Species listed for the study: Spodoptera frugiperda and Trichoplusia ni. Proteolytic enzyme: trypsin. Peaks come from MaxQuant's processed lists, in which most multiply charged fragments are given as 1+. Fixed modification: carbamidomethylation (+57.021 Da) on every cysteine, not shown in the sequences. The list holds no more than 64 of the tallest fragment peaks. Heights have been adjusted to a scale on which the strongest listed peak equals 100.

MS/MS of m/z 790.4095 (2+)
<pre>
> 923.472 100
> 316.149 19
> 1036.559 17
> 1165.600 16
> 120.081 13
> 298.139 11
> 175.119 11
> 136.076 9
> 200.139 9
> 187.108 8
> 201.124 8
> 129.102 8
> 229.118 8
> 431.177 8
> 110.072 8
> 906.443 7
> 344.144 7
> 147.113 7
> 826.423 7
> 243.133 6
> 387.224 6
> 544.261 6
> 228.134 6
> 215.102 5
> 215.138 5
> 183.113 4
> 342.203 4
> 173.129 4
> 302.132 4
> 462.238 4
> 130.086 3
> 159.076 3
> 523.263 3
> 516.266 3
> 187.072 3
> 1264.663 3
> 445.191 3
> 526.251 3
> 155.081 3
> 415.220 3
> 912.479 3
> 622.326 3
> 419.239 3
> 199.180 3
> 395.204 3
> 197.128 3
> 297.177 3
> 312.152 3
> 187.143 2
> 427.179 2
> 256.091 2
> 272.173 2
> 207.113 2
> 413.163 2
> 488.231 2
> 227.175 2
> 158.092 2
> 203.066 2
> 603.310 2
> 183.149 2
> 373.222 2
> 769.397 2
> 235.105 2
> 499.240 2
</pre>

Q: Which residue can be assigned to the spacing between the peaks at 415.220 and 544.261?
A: The step is 129.041; glutamate (E) has residue mass 129.043 and matches it.

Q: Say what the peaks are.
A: 120.081 immonium F; 136.076 immonium Y; 155.081 internal PG; 158.092 y1-17; 173.129 a2; 175.119 y1; 183.113 b2-18; 187.108 internal DV-28; 200.139 internal VQ-28; 201.124 b2; 203.066 internal SD; 215.102 internal DV; 215.138 internal EL-28; 228.134 internal VQ; 229.118 internal VE; 243.133 internal EL; 298.139 b3-18; 316.149 b3; 342.203 internal VEL; 344.144 internal DVE; 387.224 a4; 395.204 y3; 415.220 b4; 431.177 internal SDVE; 462.238 y8^2; 516.266 a5; 523.263 y4; 526.251 b5-18; 544.261 b5; 622.326 y5; 769.397 y6; 826.423 y7; 906.443 y8-17; 923.472 y8; 1036.559 y9; 1165.600 y10; 1264.663 y11

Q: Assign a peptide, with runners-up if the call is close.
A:
* LSDVELPGFVQGYR - 99%

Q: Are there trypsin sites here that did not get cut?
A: No missed sites.